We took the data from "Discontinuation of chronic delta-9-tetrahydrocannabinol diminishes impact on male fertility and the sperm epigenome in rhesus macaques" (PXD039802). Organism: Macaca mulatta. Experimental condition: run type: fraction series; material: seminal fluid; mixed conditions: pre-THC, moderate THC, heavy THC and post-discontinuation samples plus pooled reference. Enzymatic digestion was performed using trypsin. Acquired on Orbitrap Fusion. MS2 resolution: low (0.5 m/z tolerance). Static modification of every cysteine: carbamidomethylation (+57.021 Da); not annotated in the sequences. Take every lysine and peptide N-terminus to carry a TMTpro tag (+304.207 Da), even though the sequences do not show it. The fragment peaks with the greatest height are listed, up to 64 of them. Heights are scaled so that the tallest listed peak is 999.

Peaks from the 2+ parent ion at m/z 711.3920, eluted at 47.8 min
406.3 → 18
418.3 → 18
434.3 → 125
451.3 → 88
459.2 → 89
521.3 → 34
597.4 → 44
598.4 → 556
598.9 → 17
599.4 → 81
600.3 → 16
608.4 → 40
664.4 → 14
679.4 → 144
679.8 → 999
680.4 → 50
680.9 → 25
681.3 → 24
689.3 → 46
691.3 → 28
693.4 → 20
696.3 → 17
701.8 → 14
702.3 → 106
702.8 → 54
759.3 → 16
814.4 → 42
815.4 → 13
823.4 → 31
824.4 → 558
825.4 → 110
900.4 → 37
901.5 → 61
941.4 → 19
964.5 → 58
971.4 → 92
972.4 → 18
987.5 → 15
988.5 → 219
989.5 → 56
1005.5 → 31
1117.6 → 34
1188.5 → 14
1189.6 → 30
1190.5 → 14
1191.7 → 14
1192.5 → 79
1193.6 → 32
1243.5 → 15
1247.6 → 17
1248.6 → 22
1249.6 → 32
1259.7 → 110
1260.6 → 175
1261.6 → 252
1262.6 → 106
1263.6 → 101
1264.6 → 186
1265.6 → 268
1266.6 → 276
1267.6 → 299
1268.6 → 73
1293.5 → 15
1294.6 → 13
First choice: ESSTDFK
Confidence: 95%
Theoretical neutral mass: 1420.7695 Da
Matched intensity: 34%
Cleavages seen: 5 of 6
Order not shown by the fragments: T4-D5
Labelled peaks:
ion	m/z
y2+	598.4
y4+	814.4
y5+	901.5
y6+	988.5
b1+	434.3
b2+	521.3
b3+	608.4
b5+	824.4
b6+	971.4
b4-H2O+	691.3
y1+ or y5++	451.3
precursor-H2O++	702.3
y4+ 13C	815.4
b5+ 13C	825.4
b6+ 13C	972.4
y6+ 13C	989.5